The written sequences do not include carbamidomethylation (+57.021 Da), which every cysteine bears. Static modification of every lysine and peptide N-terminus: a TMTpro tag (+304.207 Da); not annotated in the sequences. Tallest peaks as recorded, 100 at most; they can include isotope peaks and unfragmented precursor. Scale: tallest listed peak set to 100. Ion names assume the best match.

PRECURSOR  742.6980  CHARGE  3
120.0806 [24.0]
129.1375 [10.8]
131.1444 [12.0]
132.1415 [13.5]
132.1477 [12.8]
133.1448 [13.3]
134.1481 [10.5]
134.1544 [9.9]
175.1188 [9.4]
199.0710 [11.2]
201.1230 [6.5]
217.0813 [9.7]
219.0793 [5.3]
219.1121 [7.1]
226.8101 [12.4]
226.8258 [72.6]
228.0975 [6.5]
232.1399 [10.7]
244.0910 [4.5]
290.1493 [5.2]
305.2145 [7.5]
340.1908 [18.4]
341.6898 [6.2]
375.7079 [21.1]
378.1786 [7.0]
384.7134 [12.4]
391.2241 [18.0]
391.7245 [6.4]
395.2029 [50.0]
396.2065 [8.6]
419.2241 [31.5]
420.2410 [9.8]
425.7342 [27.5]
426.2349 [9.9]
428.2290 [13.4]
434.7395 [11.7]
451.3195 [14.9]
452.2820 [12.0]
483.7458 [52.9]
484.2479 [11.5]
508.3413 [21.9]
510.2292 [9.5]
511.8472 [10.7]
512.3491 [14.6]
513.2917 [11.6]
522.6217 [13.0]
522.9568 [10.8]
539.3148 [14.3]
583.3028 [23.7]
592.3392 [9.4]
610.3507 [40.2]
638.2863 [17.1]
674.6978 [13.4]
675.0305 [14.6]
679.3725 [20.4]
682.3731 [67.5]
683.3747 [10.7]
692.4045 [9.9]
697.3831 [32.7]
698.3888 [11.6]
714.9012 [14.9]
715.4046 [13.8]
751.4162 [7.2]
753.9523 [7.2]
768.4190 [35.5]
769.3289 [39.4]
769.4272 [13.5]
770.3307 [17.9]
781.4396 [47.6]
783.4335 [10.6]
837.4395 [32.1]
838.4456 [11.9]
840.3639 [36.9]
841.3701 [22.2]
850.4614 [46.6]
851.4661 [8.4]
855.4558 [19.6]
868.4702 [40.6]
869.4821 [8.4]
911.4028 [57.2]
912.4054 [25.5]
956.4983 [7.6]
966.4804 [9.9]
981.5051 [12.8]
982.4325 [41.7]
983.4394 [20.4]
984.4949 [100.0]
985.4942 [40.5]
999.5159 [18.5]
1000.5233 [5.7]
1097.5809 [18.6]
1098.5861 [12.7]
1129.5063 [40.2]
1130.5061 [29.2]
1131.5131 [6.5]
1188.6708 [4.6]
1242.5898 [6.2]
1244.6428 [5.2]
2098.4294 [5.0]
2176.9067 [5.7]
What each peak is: Imm-F at 120.0806, reporter at 129.1375, reporter at 131.1444, reporter at 132.1415, reporter at 132.1477, reporter at 133.1448, reporter at 134.1481, reporter at 134.1544, y1 at 175.1188, int SE-H2O at 199.0710, int SE at 217.0813, int FA at 219.1121, y2 at 232.1399, int QD at 244.0910, int FAA at 290.1493, whole tag at 305.2145, y3-NH3 at 378.1786, y3 at 395.2029, y3 isotope at 396.2065, b1 at 452.2820, y4 at 510.2292, b2 at 539.3148, b3-H2O at 592.3392, b3 at 610.3507, y5 at 638.2863, b4-H2O at 679.3725, b4 at 697.3831, b4 isotope at 698.3888, b5 at 768.4190, y6 at 769.3289, b5 isotope at 769.4272, y6 isotope at 770.3307, b6-H2O at 837.4395, b6-H2O isotope at 838.4456, y7 at 840.3639, y7 isotope at 841.3701, b6 at 855.4558, y8 at 911.4028, y8 isotope at 912.4054, a7 at 956.4983, b7-H2O at 966.4804, y9 at 982.4325, y9 isotope at 983.4394, b7 at 984.4949, b7 isotope at 985.4942, b8 at 1097.5809, b8 isotope at 1098.5861, y10 at 1129.5063, y10 isotope at 1130.5061, y10 2nd isotope at 1131.5131, y11 at 1242.5898, b9 at 1244.6428
Best match: FSASASEIFAAAMQDYGR
Probability: 0.99
Other possibilities: none found
PTMs: only the fixed ones
Chemical formula: C92[13C]7H149N23[15N]2O31S
Monoisotopic mass: 2225.0748 Da
Explained intensity: 55%
Cleavages seen: 17 of 17
Order not fixed by the main ion series: none

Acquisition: Protease for the digest: trypsin. Source instrument: Orbitrap Fusion Lumos.